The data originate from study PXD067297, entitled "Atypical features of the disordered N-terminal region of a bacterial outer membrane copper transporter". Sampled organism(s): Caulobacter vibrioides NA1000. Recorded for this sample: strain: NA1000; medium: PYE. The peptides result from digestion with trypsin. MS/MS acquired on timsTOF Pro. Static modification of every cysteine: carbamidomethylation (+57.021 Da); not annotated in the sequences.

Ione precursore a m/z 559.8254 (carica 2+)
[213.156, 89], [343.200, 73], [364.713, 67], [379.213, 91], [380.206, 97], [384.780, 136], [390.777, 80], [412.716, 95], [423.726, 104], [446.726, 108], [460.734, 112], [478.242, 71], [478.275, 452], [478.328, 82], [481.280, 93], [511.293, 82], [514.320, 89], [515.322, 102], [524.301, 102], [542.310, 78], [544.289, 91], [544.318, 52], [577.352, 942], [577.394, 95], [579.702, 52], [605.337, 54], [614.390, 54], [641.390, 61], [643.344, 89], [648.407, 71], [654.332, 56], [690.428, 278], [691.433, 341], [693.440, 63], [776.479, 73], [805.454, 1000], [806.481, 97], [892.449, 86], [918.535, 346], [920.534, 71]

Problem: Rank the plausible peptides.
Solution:
1. SLIDLVVFGR (0.90)

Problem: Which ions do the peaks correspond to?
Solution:
| m/z | ion |
|---|---|
| 379.21 | y3 |
| 478.28 | y4 |
| 577.35 | y5 |
| 690.43 | y6 |
| 805.45 | y7 |
| 918.54 | y8 |
| 542.31 | b5 |
| 641.39 | b6 |
| 524.30 | b5-H2O |
| 514.32 | a5 |